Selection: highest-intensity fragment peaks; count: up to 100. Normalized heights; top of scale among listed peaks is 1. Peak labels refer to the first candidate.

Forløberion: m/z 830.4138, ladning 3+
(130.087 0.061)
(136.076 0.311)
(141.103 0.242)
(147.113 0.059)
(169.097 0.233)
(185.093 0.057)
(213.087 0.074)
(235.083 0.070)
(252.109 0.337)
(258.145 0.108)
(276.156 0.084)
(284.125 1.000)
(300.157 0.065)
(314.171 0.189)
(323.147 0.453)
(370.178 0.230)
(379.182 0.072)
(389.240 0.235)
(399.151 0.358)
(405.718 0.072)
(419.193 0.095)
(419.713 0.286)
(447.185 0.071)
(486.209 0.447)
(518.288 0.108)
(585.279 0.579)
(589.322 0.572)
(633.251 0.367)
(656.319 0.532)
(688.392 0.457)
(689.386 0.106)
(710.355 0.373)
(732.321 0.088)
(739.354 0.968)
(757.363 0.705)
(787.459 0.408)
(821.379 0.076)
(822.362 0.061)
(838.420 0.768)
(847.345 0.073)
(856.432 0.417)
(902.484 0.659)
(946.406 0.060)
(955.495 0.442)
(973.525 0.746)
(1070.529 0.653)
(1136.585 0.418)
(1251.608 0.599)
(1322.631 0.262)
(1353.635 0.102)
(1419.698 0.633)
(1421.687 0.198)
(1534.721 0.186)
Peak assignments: 147.113 y1 +K, 276.156 y2 +E, 389.240 y3 +L, 518.288 y4 +E, 589.322 y5 +A, 688.392 y6 +V, 787.459 y7 +V, 902.484 y8 +D, 973.525 y9 +A, 1136.585 y10 +Y, 1251.608 y11 +D, 1322.631 y12 +A, 1419.698 y13 +P, 710.355 y13^2, 1534.721 y14 +D, 252.109 b2 +NH, 323.147 b3 +A, 486.209 b4 +Y, 585.279 b5 +V, 656.319 b6 +A, 757.363 b7 +T, 379.182 b7^2, 856.432 b8 +V, 955.495 b9 +V, 1070.529 b10 +D, 1353.635 b13 +PAD, 130.087 y1-NH3, 258.145 y2-H2O, 235.083 b2-NH3, 739.354 b7-H2O, 370.178 b7-H2O^2, 838.420 b8-H2O, 419.713 b8-H2O^2, 141.103 PA-CO internal, 169.097 PA internal, 185.093 DP-CO internal, 213.087 DP internal, 284.125 DPA internal, 300.157 VAE internal, 314.171 VVD internal, 399.151 DPAD internal, 447.185 PADY internal, 633.251 PADYAD internal, 136.076 imm. Y
First choice: NHAYVATVVDPADYADVVAELEK 99%
Explained intensity: 95% | Backbone bonds with an ion: 21 of 22 | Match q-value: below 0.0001 | Order taken from the database: N1-H2

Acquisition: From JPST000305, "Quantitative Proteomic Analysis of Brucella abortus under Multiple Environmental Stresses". This one is from Brucella abortus. Conditions of this sample: strain: 104-M; material: cells. The digestion used trypsin. Data were collected on Q Exactive.